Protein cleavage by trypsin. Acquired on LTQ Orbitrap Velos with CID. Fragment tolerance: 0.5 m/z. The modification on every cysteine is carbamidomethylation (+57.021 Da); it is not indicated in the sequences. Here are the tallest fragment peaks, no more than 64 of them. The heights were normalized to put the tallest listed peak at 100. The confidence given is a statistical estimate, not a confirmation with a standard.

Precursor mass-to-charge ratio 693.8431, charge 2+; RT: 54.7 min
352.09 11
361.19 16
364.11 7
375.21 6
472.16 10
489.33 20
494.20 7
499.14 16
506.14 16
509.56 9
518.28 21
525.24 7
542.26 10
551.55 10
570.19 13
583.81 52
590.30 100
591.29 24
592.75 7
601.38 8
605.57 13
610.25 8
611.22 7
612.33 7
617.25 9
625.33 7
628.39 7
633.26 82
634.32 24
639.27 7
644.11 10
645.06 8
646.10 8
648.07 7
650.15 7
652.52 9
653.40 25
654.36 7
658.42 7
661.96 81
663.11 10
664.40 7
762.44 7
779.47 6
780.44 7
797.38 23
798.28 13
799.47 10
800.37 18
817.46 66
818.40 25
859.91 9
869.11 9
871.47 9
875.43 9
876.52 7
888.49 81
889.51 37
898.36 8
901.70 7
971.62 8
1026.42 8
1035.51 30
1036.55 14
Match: YGMM[Oxidation]AQVTQTLK
Reliability: 0.99
Mods: oxidation on M4 | Elemental formula: C59H99N15O19S2 | Calculated mass: 1385.6683 Da | Intensity explained: 53% | Observed mass: 1385.672 Da
Labelled peaks: 352.09: b3 | 361.19: y3 | 489.33: y4 | 499.14: b4 | 518.28: y9²⁺ | 542.26: a5 | 570.19: b5 | 583.81: y10²⁺ | 590.30: y5 | 591.29: y5 isotope | 797.38: b7 | 798.28: b7 isotope | 817.46: y7 | 818.40: y7 isotope | 871.47: y8-NH3 | 888.49: y8 | 889.51: y8 isotope | 898.36: b8 | 1026.42: b9 | 1035.51: y9 | 1036.55: y9 isotope